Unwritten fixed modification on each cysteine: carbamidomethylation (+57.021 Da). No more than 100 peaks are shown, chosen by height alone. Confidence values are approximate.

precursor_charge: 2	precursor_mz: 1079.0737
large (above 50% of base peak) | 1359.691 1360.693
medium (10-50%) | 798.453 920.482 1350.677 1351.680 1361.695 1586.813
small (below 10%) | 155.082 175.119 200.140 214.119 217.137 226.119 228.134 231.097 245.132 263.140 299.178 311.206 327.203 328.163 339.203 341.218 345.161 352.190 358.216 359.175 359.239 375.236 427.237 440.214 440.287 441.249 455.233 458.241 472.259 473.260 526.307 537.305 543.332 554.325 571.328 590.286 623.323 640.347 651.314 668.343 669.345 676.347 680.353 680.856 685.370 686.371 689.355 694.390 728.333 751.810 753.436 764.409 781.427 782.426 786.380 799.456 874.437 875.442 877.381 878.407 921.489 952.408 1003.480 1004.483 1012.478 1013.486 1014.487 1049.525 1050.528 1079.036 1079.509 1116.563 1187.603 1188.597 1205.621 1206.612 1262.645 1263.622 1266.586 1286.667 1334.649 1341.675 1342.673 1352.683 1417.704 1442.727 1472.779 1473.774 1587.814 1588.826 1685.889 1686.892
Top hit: MLLNVNIPGGVEPEGYVVTR [very high]
PTMs: none; Molecular formula: C96H157N25O29S; Matched intensity: 71%; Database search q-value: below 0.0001; Species: Myxococcus xanthus
Identified fragments: 1359.69 (y13), 1360.69 (y13 isotope), 920.48 (y8), 1361.70 (y13 2nd isotope), 1586.81 (y15), 798.45 (b7), 1587.81 (y15 isotope), 245.13 (b2), 472.26 (b4), 668.34 (b6-NH3), 685.37 (b6), 571.33 (b5), 1472.78 (y14), 217.14 (a2), 781.43 (b7-NH3), 694.39 (y6), 214.12 (internal NV), 1187.60 (y11-H2O), 228.13 (internal LN), 328.16 (internal NVN), 441.25 (internal LNVN), 175.12 (y1), 327.20 (internal LNV), 1049.53 (y9), 921.49 (y8 isotope), 799.46 (b7 isotope), 358.22 (b3), 1262.65 (y12), 1473.77 (y14 isotope), 341.22 (internal LLN), 1588.83 (y15 2nd isotope), 155.08 (internal PG), 1205.62 (y11), 1342.67 (y13-NH3), 263.14 (internal YV), 1685.89 (y16), 686.37 (b6 isotope), 440.29 (internal LLNV), 680.35 (y13^2+), 669.35 (b6-NH3 isotope), 200.14 (internal LN-CO), 680.86 (y13^2+ isotope), 543.33 (a5), 1341.68 (y13-H2O), 1050.53 (y9 isotope), 1188.60 (y11-H2O isotope), 455.23 (b4-NH3), 782.43 (b7-NH3 isotope), 1686.89 (y16 isotope), 375.24 (y3), 440.21 (internal PGGVE), 473.26 (b4 isotope)

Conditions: organism=Myxococcus xanthus DK 1622. Sample details: strain: DK1622 derivative. The proteins had been digested by trypsin. What were the spectra measured on? Q Exactive.